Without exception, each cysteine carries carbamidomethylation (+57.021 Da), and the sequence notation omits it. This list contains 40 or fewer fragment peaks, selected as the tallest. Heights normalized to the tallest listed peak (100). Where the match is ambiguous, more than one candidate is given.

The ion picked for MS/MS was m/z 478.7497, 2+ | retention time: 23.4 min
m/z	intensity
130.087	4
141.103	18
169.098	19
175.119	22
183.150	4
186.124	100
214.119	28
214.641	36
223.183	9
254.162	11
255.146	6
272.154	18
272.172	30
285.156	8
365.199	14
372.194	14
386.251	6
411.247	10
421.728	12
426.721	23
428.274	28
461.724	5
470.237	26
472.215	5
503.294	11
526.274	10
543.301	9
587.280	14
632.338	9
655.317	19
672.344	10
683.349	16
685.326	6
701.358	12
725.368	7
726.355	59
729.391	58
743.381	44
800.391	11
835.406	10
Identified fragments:
175.119 → y1 +R
272.172 → y2 +P
428.274 → y3 +R
543.301 → y4 +D
272.154 → y4++
672.344 → y5 +E
743.381 → y6 +A
372.194 → y6++
421.728 → y7++ +V
214.119 → b2 +NV
285.156 → b3 +A
685.326 → b6 +EDR
254.162 → y2-H2O
255.146 → y2-NH3
411.247 → y3-NH3
526.274 → y4-NH3
655.317 → y5-NH3
725.368 → y6-H2O
726.355 → y6-NH3
186.124 → a2
470.237 → prec-NH3++
472.215 → internal-AEDR
Leading candidate: NVAEDRPR (very strong, 99%)
Mods: none
Molecular formula: C38H65N15O14
Precursor mass error: +1.4 ppm
Intensity explained: 63%
Bonds covered: 7 of 7
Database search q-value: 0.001
Protein match: RRM domain-containing protein (KK1_011575, A0A151TE70)
Position in protein: 271-278
Cleavage: one end was not made by the enzyme

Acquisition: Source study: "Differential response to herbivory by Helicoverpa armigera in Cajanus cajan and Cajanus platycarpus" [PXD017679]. The sample material stems from Cajanus cajan. Sample conditions: material: leaf. Digestion: trypsin. The instrument in this experiment was Q Exactive HF.